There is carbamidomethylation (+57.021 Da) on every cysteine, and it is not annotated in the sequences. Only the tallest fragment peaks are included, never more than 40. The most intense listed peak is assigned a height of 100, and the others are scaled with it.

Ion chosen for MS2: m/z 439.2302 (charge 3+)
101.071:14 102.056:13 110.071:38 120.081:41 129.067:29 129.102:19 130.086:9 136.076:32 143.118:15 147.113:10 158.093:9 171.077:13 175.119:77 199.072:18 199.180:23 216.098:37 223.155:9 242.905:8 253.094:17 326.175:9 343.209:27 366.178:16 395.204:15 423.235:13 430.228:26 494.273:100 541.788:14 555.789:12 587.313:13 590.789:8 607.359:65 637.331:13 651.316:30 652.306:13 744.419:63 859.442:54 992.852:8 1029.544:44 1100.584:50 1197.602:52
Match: TNAGIDHIATFR (0.99)
PTMs: none; Elemental formula: C57H90N18O18; Calculated monoisotopic mass: 1314.6680 Da; Precursor mass error: +0.5 ppm; Share of listed intensity explained: 72%; Order taken from the database: T1-N2, G4-I5, T10-F11
Assigned peaks: 101.071 (int. AG-CO), 110.071 (imm H), 120.081 (imm F), 129.067 (int. AG), 158.093 (y1-NH3), 175.119 (y1), 199.072 (b2-NH3), 216.098 (b2), 253.094 (int. DH), 366.178 (int. IDH), 423.235 (y3), 430.228 (y7(2+)), 494.273 (y4), 541.788 (y10-H2O(2+)), 607.359 (y5), 744.419 (y6), 859.442 (y7), 1029.544 (y9), 1100.584 (y10), 1197.602 (y11-NH3)

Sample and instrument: The specimen is from Pseudomonas aeruginosa BWHPSA046. Peptides were generated by digestion with trypsin. The measurements were made on Q Exactive Plus. Charge deconvolution was applied to those fragments whose charge was readable.